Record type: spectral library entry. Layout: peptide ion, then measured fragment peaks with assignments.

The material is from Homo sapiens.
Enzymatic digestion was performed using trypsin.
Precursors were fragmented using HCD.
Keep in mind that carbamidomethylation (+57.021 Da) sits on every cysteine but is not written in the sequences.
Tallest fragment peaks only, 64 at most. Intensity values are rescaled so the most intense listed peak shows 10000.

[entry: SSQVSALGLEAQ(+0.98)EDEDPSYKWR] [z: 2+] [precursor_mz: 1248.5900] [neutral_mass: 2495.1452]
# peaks
  116.547=277
  118.008=265
  119.991=235
  163.238=291
  163.805=270
  170.950=279
  173.223=339
  173.843=295
  175.119=393 = y1
  176.888=282
  232.141=492
  259.324=411
  277.119=716
  293.768=348
  325.732=457
  340.164=440
  361.198=1009 = y2
  365.655=444
  375.136=417
  376.151=860
  398.376=407
  402.199=681 = b4
  442.160=543
  472.116=448
  489.292=856 = y3
  500.201=836
  582.234=602
  599.276=455
  728.307=657
  728.411=9759
  730.409=580
  805.393=852
  813.403=577
  825.081=494
  827.482=612
  836.441=10000 = y6
  1004.457=571 = y17 2+
  1080.516=1482 = y8
  1097.532=690 = y19 2+
  1239.590=896 = parent-H2O 2+
  1453.635=567 = y11
  1524.678=825 = y12
  1660.738=677 = b16
  1822.804=719
  1823.827=1897 = y15
Confidence in the match: high

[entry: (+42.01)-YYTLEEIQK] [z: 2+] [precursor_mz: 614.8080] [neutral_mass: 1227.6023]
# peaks
  101.070=393 = imm Q
  103.758=356
  106.788=381
  116.871=336
  119.216=322
  120.081=387
  128.184=320
  136.076=4192 = imm Y
  147.113=866 = y1
  155.685=383
  158.151=334
  160.076=597
  178.086=10000 = a1
  204.433=371
  208.480=349
  225.930=367
  237.124=829
  240.133=442
  240.984=361
  249.748=352
  252.437=383
  257.163=746 = y2-H2O
  258.145=723 = y2-NH3
  268.085=368
  275.172=1268 = y2
  295.144=399
  317.222=381
  341.148=3936 = a2
  351.136=407 = b2-H2O
  369.148=1368 = b2
  372.179=677 = int. LEE
  388.259=873 = y3
  413.927=411
  452.189=642 = b3-H2O
  470.194=491 = b3
  473.231=1240
  484.381=360
  508.265=433
  517.302=412 = y4
  526.522=408
  548.544=370
  560.259=427
  586.310=383
  646.345=1812 = y5
  661.311=483
  661.994=410
  689.264=432
  759.421=1899 = y6
  792.086=449
  820.436=398
  860.471=5693 = y7
  861.504=419
  1023.530=1931 = y8
  1042.482=446
  1104.568=409
  1158.541=412
  1189.326=415
  1218.238=438
Confidence in the match: high

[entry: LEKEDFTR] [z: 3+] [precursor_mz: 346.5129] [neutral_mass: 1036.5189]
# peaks
  112.087=147 = imm R-NH3
  116.071=176
  120.074=122
  120.081=1904 = imm F
  120.536=102
  129.102=7285
  138.968=107
  139.086=166
  149.573=133
  152.106=137
  158.092=830 = y1-NH3
  167.540=124
  175.119=3020 = y1
  178.701=128
  180.475=156
  195.113=809
  196.967=225
  213.121=167
  215.139=2615 = a2
  222.124=2747
  223.107=676 = y5 3+
  235.108=173
  240.134=5825 = int. EK-H2O
  243.134=895 = b2
  258.146=796 = int. EK
  259.139=704 = y2-NH3
  262.984=372
  276.166=6235 = y2
  283.025=190
  284.009=310
  286.139=235
  302.984=1249
  313.025=902
  327.160=177
  348.357=162
  351.167=1301
  369.177=1078 = int. EKE-H2O
  373.172=282 = b6-NH3 2+
  387.189=325 = int. EKE
  398.203=751 = y6 2+
  404.806=181
  405.222=327 = y3-H2O
  415.197=161
  423.234=7139 = y3
  444.719=192
  445.214=354
  453.719=2791 = y7-H2O 2+
  462.725=617 = y7 2+
  466.193=251
  484.202=1647
  500.274=196 = b4
  502.215=933 = int. EKED
  538.262=5879 = y4
  605.262=225
  631.274=363
  649.295=1693 = y5-H2O
  650.288=814
  667.304=10000 = y5
  677.274=196
  897.450=221
Confidence in the match: high

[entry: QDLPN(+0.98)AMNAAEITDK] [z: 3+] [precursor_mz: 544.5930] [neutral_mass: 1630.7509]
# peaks
  102.056=4460 = imm E
  104.053=10000 = imm M
  110.072=3804
  119.050=1340
  120.081=5771
  129.103=6646 = y1-H2O
  130.050=1283
  130.087=4319 = y1-NH3
  133.043=1174
  136.076=9214
  143.118=1481
  147.113=8301 = y1
  148.061=2290
  158.093=1636
  159.077=2218
  159.092=1205
  173.129=1517
  175.088=1195
  187.108=3203
  187.144=2125 = int. IT-CO
  197.129=1517 = int. IT-H2O
  201.087=1852 = int. AE
  201.124=2744
  213.088=2468 = int. PN(+0.98)
  215.140=2367 = int. IT
  226.083=1642 = b2-H2O
  227.066=1542 = b2-NH3
  227.103=1873
  244.093=3772 = b2
  245.077=1255
  246.092=2827 = int. MN
  258.145=1364
  262.140=3037 = y2
  267.109=1818
  284.125=4724 = int. PN(+0.98)A
  294.182=1875
  311.124=1627
  314.171=1423 = int. AEI
  339.167=2939 = b3-H2O
  343.143=1274
  357.177=5493 = b3
  363.189=6338 = y3
  386.167=1318 = int. NAAE
  469.706=1371
  476.272=4497 = y4
  481.205=1534
  529.208=1595 = int. PN(+0.98)AMN
  561.918=3184
  579.931=2883
  587.303=1552 = y5-H2O
  600.246=1200 = int. PN(+0.98)AMNA
  605.317=5576 = y5
  622.285=2527 = b6-H2O
  638.300=1326 = y12 2+
  640.296=4680 = b6
  676.352=8838 = y6
  688.383=2037
  712.382=1461
  747.388=4248 = y7
  771.337=1558 = b7
  820.504=1183
  844.401=1609 = y8-NH3
  861.436=7368 = y8
  862.422=1742
Confidence in the match: high